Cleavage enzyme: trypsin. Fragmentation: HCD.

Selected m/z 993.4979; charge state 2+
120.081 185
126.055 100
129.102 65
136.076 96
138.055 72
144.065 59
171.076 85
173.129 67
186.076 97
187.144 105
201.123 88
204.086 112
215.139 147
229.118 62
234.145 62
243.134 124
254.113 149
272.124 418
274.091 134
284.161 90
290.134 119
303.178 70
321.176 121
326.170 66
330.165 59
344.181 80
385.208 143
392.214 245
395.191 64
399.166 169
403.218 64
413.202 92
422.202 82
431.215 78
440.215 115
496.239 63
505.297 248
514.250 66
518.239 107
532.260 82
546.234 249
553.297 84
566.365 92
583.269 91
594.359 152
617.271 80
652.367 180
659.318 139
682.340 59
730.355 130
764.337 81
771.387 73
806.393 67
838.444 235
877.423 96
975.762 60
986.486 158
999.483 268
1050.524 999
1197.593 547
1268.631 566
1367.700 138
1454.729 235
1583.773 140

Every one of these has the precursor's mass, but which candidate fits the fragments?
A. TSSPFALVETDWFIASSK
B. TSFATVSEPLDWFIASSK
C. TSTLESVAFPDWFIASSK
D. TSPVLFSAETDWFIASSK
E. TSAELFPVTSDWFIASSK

Candidate C: TSTLESVAFPDWFIASSK.

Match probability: 99%
Annotated peaks: 1050.524 y(9), 1268.631 y(11), 1197.593 y(10), 272.124 b(3)-H2O, 546.234 internal FPDW, 505.297 y(5), 392.214 y(4), 838.444 y(7), 1454.729 y(13), 120.081 imm(F), 652.367 y(6), 399.166 internal PDW, 215.139 internal TL, 385.208 b(4)-H2O, 1583.773 y(14), 659.318 internal PDWFI, 1367.700 y(12), 730.355 internal PDWFIA, 243.134 internal LE, 321.176 y(3), 290.134 b(3), 187.144 internal TL-CO, 171.076 b(2)-H2O, 532.260 b(5), 344.181 internal TLE, 431.215 internal STLE, 771.387 b(8)-H2O, 326.170 internal TLE-H2O, 514.250 b(5)-H2O, 129.102 y(1)-H2O, 403.218 b(4), 234.145 y(2), 330.165 internal LES